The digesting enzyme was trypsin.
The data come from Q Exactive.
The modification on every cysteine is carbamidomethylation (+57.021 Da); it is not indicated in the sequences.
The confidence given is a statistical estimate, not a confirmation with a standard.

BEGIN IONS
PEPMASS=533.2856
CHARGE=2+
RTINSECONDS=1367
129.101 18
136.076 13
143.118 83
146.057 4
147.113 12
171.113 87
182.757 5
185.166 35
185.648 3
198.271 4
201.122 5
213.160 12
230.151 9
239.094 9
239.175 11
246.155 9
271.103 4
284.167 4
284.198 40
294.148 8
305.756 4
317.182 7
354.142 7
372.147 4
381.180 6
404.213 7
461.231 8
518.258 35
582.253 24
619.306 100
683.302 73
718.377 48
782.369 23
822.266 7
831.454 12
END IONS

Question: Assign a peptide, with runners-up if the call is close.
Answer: {"AVIVTGGSSM[+15.9949]K": "very strong"}

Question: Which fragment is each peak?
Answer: 129.101 -> y1-H2O, 143.118 -> a2, 147.113 -> y1, 171.113 -> b2, 185.166 -> VI-CO internal, 201.122 -> VT internal, 213.160 -> VI internal, 230.151 -> y2-CH4SO, 284.198 -> b3, 294.148 -> y2, 317.182 -> y3-CH4SO, 381.180 -> y3, 404.213 -> y4-CH4SO, 461.231 -> y5-CH4SO, 518.258 -> y6-CH4SO, 582.253 -> y6, 619.306 -> y7-CH4SO, 683.302 -> y7, 718.377 -> y8-CH4SO, 782.369 -> y8, 831.454 -> y9-CH4SO

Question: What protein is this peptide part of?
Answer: Iron-containing alcohol dehydrogenase (TPE_0336, S5ZJU8, Treponema pedis), residues 30 to 40.

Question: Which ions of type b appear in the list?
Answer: b2 and b3.